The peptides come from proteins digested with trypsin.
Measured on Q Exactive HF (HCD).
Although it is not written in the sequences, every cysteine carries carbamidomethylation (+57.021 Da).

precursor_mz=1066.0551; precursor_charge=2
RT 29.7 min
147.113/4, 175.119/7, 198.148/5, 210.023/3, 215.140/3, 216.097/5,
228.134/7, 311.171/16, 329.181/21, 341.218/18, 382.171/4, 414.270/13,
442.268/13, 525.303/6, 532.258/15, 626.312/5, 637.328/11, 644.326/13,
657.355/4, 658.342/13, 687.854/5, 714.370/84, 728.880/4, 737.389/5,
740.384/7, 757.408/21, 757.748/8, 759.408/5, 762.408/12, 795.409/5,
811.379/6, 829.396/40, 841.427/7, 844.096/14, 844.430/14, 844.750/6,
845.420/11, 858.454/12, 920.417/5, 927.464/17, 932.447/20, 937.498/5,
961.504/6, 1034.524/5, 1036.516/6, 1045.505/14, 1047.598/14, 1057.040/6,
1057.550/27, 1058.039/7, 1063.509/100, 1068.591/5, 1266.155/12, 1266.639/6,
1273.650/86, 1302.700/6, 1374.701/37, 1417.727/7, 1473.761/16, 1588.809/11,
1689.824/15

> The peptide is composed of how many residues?
It has 19 residues.

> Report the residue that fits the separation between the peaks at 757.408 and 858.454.
Here the gap is 101.046, a match for threonine (T) with its residue mass of 101.048.

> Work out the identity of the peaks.
147.113 is y1, 341.218 is y3, 657.355 is y5, 714.370 is y6, 829.396 is y7, 1063.509 is y9, 532.258 is y9++, 1273.650 is y11, 637.328 is y11++, 1374.701 is y12, 687.854 is y12++, 1473.761 is y13, 737.389 is y13++, 1588.809 is y14, 1689.824 is y15, 845.420 is y15++, 215.140 is b2, 329.181 is b3, 442.268 is b4, 658.342 is b6, 757.408 is b7, 858.454 is b8, 1068.591 is b10, 1302.700 is b12, 1417.727 is b13, 311.171 is b3-H2O, 525.303 is b5-H2O, 740.384 is b7-NH3, 841.427 is b8-NH3, 937.498 is b9-H2O, 728.880 is b14-H2O++, 414.270 is a4, 1057.040 is p-H2O++, 1057.550 is p-NH3++, 216.097 is internal-TN, 228.134 is internal-NI

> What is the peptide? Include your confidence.
ITNITDVTPIPHN[Deamidated]GCRPPK [99%]

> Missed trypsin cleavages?
None were missed.

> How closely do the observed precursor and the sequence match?
From the calculated m/z, 1066.0519, an error of +3.0 ppm follows.

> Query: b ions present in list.
b2, b3, b4, b6, b7, b8, b10, b12 and b13.

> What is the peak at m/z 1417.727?
m/z 1417.727 corresponds to b13, i.e. the first 13 residues (ITNITDVTPIPHN), charge 1+.